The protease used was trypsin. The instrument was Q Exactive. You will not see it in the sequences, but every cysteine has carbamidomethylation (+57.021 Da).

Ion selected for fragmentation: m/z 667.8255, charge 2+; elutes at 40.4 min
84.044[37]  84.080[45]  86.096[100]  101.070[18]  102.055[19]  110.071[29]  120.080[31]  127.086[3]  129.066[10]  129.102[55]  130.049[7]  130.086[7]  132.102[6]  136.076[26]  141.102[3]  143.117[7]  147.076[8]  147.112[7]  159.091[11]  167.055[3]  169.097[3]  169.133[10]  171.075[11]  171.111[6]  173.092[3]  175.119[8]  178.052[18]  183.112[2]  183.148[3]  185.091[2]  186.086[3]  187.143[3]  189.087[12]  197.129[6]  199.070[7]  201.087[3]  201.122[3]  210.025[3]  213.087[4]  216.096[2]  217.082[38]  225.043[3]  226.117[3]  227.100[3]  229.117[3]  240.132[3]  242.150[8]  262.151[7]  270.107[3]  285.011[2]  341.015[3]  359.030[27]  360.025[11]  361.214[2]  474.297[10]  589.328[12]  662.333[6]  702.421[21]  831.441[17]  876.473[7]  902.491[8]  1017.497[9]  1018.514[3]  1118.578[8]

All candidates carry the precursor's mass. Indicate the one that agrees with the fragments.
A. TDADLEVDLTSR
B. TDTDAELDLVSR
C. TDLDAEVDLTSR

B
Ion types: b and y; matched: 4 for A, 10 for B and 4 for C.

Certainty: confident, 99%
Peak annotations: y1+ = 175.12, y2+ = 262.15, y3+ = 361.21, y4+ = 474.30, y5+ = 589.33, y6+ = 702.42, y7+ = 831.44, y8+ = 902.49, y10+ = 1118.58, b2+ = 217.08, b2-H2O+ = 199.07, a2+ = 189.09, imm(E-H2O) = 84.04, imm(L/I) = 86.10, imm(E) = 102.06